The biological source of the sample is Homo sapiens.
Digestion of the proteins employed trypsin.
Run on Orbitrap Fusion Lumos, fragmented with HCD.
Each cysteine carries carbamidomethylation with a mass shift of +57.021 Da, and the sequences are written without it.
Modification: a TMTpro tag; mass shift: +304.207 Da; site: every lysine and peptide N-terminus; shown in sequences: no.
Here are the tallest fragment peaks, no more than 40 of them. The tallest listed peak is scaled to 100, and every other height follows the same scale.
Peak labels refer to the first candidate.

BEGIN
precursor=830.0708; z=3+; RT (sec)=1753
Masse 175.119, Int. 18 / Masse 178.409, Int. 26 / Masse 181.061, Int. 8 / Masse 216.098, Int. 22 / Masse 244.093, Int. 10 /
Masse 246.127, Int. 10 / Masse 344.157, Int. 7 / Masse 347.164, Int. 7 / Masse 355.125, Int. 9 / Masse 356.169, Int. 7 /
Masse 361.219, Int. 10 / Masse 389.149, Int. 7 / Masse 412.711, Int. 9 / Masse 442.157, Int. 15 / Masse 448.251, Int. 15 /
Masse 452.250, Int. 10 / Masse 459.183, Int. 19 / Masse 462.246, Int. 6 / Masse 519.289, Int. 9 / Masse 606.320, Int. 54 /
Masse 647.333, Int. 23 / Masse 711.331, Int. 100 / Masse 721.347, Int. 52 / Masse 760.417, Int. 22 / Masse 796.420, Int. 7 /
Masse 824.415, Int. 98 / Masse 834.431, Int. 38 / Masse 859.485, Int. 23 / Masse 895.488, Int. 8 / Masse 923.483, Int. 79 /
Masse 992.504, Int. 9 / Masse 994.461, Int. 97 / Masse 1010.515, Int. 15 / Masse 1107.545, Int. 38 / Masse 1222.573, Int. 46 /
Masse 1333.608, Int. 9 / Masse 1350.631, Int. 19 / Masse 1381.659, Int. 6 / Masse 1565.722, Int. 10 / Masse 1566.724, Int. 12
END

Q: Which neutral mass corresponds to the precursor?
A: Mass (neutral) 2487.191 Da, computed as (m/z − 1.00728) × 3.

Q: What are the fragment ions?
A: 175.12 y1, 361.22 y3, 448.25 y4, 519.29 y5, 606.32 y6, 721.35 y7, 834.43 y8, 994.46 y9, 1107.55 y10, 1222.57 y11, 1350.63 y12, 1565.72 y14, 452.25 b1, 711.33 b4, 824.42 b5, 923.48 b6, 1010.52 b7, 1381.66 b10, 1333.61 y12-NH3, 647.33 b4-CH4SO, 760.42 b5-CH4SO, 859.49 b6-CH4SO, 992.50 b7-H2O, 796.42 a5, 895.49 a6, 216.10 SQ internal, 244.09 QD internal, 344.16 SQQ internal, 389.15 DIC internal, 459.18 SQQD internal, 1566.72 y14 isotope

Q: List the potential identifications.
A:
1. M[Oxidation]GSDLVSQQDICIDSASSVR | 99%

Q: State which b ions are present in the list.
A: b1, b4, b5, b6, b7 and b10.

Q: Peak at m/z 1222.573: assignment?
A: At m/z 1222.573 the ion is y11, which denotes the last 11 residues (DICIDSASSVR), charge 1+.